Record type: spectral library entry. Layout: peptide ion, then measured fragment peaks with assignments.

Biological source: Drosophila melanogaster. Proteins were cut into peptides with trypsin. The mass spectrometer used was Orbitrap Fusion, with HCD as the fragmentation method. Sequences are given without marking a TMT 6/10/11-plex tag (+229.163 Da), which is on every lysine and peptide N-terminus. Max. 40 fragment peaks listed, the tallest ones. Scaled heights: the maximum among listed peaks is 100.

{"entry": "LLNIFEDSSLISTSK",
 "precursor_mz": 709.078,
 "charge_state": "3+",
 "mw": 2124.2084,
 "mz": [120.081, 201.123, 227.066, 229.155, 230.170, 245.077, 254.077, 277.118, 296.087, 342.236, 343.254, 376.275, 392.145, 415.770, 456.338, 463.307, 564.355, 570.381, 615.366, 633.377, 651.387, 655.470, 661.373, 683.465, 764.471, 774.457, 830.534, 877.555, 959.576, 1074.602, 1143.624, 1144.627, 1161.634, 1162.638, 1212.645, 1213.648, 1230.656, 1231.659, 1248.667, 1249.669],
 "intensity": [40, 4, 5, 6, 24, 5, 5, 13, 5, 6, 9, 34, 14, 10, 12, 47, 40, 54, 14, 7, 99, 11, 5, 100, 39, 4, 40, 5, 16, 16, 4, 5, 6, 7, 5, 6, 25, 32, 10, 11],
 "label": ["immonium F", "int(SL)", "int(ED-H2O)", "", "whole tag", "int(ED)", "", "int(FE)", "", "", "b1", "y1", "int(FED)", "", "b2", "y2", "y3", "b3", "", "y4-H2O", "y4", "a4", "", "b4", "y5", "", "b5", "y6", "b6", "b7", "b8-H2O", "b8-H2O+i", "b8", "b8+i", "", "", "b9-H2O", "b9-H2O+i", "b9", "b9+i"]}
Conf.: 99%

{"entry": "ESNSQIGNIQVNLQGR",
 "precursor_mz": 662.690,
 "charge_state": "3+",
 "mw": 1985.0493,
 "mz": [141.102, 156.077, 169.097, 169.133, 175.119, 230.170, 232.140, 315.158, 324.163, 329.124, 341.145, 359.212, 376.275, 446.244, 560.287, 562.355, 587.327, 629.309, 647.319, 664.346, 686.277, 686.394, 686.778, 709.771, 718.275, 718.777, 734.403, 747.383, 775.378, 797.423, 805.441, 814.453, 888.462, 902.493, 927.537, 945.483, 1059.526, 1060.529, 1098.601, 1099.604],
 "intensity": [21, 13, 14, 13, 15, 48, 14, 18, 15, 16, 14, 13, 52, 14, 45, 54, 35, 14, 34, 17, 14, 50, 19, 15, 25, 42, 34, 27, 100, 13, 25, 57, 15, 27, 14, 14, 21, 22, 24, 26],
 "label": ["", "", "", "", "y1", "whole tag", "y2", "", "", "", "", "b1", "", "b2", "b3", "", "y5", "b4-H2O", "b4", "", "", "y6", "", "", "", "", "", "a5", "b5", "y7-NH3", "", "y7", "b6", "", "y8", "b7", "b8", "b8+i", "y10", "y10+i"]}
Conf.: 99%

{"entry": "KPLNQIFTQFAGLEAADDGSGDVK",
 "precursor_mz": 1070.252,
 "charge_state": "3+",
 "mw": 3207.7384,
 "mz": [230.113, 230.170, 376.275, 456.307, 475.344, 506.339, 520.336, 527.339, 559.433, 562.881, 576.879, 587.428, 590.371, 647.392, 650.413, 691.931, 700.443, 700.937, 709.450, 734.424, 750.969, 755.961, 764.966, 791.446, 797.565, 824.503, 838.500, 874.019, 902.530, 906.473, 911.608, 1021.500, 1039.666, 1092.536, 1152.750, 1163.573, 1292.615, 1299.819, 1400.866, 1462.722],
 "intensity": [8, 48, 47, 16, 73, 32, 93, 20, 12, 21, 78, 70, 9, 20, 60, 35, 10, 43, 27, 18, 14, 26, 54, 100, 8, 10, 25, 18, 18, 55, 16, 32, 29, 25, 24, 27, 14, 14, 8, 12],
 "label": ["int(TQ)", "whole tag", "y1", "b4^2", "y2", "", "b5^2", "", "a1", "", "b6^2", "b1", "y3", "y4", "b7^2", "b8-H2O^2", "", "b8^2", "", "y5", "", "b9-H2O^2", "b9^2", "y6", "b3", "", "b10^2", "b11^2", "b12^2", "y7", "b4", "y8", "b5", "y9", "b6", "y10", "y11", "b7", "b8", "y13"]}
Conf.: 99%